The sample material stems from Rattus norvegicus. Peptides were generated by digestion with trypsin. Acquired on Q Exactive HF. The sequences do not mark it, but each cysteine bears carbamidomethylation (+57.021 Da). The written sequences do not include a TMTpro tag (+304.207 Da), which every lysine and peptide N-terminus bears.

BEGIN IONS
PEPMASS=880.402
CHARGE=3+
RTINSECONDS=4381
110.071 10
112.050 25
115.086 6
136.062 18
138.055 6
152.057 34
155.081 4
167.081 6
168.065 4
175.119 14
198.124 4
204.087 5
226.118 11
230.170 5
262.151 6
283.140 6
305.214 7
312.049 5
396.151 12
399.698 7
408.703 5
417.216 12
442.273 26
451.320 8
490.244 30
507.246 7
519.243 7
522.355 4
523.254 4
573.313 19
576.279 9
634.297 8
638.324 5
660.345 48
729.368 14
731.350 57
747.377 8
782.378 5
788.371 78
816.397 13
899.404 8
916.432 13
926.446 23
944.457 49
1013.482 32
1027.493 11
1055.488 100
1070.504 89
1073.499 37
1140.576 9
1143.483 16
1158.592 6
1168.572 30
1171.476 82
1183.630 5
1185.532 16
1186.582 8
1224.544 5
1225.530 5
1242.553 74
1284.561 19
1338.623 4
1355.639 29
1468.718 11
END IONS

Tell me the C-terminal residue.
Arginine, written R.

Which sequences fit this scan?
#1 HMSSS[+79.9663]QELLGDGPQGPGSPMSR: 0.98

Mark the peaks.
| m/z | ion |
|---|---|
| 175.119 | y1 |
| 262.151 | y2 |
| 490.244 | y4 |
| 634.297 | y6 |
| 731.350 | y7 |
| 788.371 | y8 |
| 916.432 | y9 |
| 1013.482 | y10 |
| 507.246 | y10^2 |
| 1070.504 | y11 |
| 1185.532 | y12 |
| 1242.553 | y13 |
| 1355.639 | y14 |
| 1468.718 | y15 |
| 442.273 | b1 |
| 573.313 | b2 |
| 660.345 | b3 |
| 747.377 | b4 |
| 1171.476 | b7 |
| 1284.561 | b8 |
| 899.404 | y9-NH3 |
| 1224.544 | y13-H2O |
| 1225.530 | y13-NH3 |
| 729.368 | b4-H2O |
| 816.397 | b5-H3PO4 |
| 408.703 | b5-H3PO4^2 |
| 944.457 | b6-H3PO4 |
| 1073.499 | b7-H3PO4 |
| 1186.582 | b8-H3PO4 |
| 1143.483 | a7 |
| 155.081 | internal-GP |
| 198.124 | internal-PQ-CO |
| 226.118 | internal-PQ |
| 283.140 | internal-GPQ |
| 110.071 | Imm-H |
| 305.214 | cleaved tag |

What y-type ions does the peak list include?
y1, y2, y4, y6, y7, y8, y9, y10, y11, y12, y13, y14 and y15.

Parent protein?
Caskin-1 (Caskin1, Q8VHK2), residues 705 to 726.